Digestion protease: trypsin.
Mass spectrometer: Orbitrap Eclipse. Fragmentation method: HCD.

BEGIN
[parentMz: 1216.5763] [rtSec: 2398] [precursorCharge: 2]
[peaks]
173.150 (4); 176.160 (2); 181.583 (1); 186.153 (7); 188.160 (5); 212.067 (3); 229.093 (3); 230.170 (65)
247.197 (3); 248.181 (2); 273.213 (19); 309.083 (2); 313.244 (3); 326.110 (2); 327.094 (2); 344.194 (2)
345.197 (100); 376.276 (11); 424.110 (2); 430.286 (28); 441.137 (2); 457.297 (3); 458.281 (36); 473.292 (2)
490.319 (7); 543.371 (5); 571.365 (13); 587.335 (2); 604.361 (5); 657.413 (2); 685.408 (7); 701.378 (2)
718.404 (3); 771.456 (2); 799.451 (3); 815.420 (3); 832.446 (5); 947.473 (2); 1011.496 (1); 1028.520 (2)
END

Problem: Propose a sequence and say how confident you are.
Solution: [+229.1629]-DIINNNDNNNDDNNNNK[+229.1629] (prob. 0.99)

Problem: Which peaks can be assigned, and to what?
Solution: 376.276 (y1), 490.319 (y2), 604.361 (y3), 718.404 (y4), 832.446 (y5), 947.473 (y6), 345.197 (b1), 458.281 (b2), 571.365 (b3), 685.408 (b4), 799.451 (b5), 1028.520 (b7), 473.292 (y2-NH3), 587.335 (y3-NH3), 701.378 (y4-NH3), 815.420 (y5-NH3), 1011.496 (b7-NH3), 430.286 (a2), 543.371 (a3), 657.413 (a4), 771.456 (a5), 229.093 (int. NN), 230.170 (cleaved tag)